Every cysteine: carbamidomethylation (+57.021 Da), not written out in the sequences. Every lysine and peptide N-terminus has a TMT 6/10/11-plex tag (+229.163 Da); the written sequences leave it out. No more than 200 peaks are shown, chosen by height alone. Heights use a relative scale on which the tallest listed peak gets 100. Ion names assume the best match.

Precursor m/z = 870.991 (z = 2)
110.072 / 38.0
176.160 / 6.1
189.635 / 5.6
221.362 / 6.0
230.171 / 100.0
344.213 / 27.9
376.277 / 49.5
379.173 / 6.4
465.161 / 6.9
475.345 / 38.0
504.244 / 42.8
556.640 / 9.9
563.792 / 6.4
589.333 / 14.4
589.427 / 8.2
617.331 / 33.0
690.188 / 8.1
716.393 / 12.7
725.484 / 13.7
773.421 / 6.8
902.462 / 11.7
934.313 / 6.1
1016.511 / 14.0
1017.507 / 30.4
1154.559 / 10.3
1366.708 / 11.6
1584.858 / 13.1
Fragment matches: y1 376.277, y2 475.345, y4 725.484, b1 344.213, b2 504.244, b3 617.331, b4 716.393, b5 773.421, b6 902.462, b7 1016.511, a3 589.333, immonium H 110.072, tag ion 230.171
Peptide call: NCLVGENHLVK [0.90]
Calculated monoisotopic mass: 1739.9758 Da | Bond coverage: 9 of 10 | Protein match: Tyrosine-protein kinase ABL1 (ABL1, P00519) | Location: 368-378 | Order not fixed by the main ion series: H8-L9

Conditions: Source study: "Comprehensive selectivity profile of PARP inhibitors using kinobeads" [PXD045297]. Sample source (organism): Homo sapiens. The sample: material: lysate mix of HEK293, K-562, HepG2 cells and placenta; method: kinobeads pull-down, TMT labelled. The proteins underwent trypsin digestion.